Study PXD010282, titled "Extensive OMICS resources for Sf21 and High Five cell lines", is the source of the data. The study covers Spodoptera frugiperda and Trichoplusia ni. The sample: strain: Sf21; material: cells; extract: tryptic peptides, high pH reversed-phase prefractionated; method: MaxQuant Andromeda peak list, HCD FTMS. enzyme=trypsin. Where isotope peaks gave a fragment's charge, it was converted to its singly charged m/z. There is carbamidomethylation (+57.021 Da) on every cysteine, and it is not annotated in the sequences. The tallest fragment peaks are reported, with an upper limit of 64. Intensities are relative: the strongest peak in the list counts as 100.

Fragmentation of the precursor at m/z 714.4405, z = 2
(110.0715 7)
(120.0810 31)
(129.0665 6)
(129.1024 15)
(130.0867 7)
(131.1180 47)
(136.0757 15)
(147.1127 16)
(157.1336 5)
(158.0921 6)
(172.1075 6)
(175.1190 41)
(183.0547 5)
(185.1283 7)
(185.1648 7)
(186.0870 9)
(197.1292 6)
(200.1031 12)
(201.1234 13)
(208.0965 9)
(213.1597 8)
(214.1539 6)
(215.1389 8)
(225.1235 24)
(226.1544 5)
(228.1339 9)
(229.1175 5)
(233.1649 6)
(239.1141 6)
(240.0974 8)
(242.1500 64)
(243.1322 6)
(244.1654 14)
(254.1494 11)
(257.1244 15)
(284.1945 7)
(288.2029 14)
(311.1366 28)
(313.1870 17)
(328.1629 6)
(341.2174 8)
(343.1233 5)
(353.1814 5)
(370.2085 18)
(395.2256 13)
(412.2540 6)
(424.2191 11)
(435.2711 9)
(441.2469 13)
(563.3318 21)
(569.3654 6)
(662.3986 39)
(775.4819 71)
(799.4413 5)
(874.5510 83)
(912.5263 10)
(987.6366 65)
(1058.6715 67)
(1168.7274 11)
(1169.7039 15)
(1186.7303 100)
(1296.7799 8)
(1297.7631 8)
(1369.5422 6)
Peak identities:
175.1190,y1
288.2029,y2
435.2711,y3
563.3318,y4
662.3986,y5
775.4819,y6
874.5510,y7
987.6366,y8
1058.6715,y9
1186.7303,y10
242.1500,b2
370.2085,b3
441.2469,b4
158.0921,y1-NH3
1169.7039,y10-NH3
1297.7631,y11-NH3
225.1235,b2-NH3
353.1814,b3-NH3
424.2191,b4-NH3
214.1539,a2
157.1336,int(AL-CO)
172.1075,int(QA-CO)
185.1283,int(AL)
185.1648,int(LV-CO)
200.1031,int(QA)
213.1597,int(LV)
228.1339,int(VQ)
257.1244,int(QQ)
284.1945,int(ALV)
313.1870,int(QAL)
328.1629,int(QQA)
341.2174,int(LVQ)
412.2540,int(QALV)
120.0810,Imm-F
Interpretation: LQQALVLVQFLR (prob. 0.99)
Mods: none
Formula: C67H114N18O16
Error: +0.3 ppm
Matched intensity: 72%
Bond coverage: 10 of 11
Precursor neutral mass: 1426.866 Da
Stretches of unproven order: L1-Q2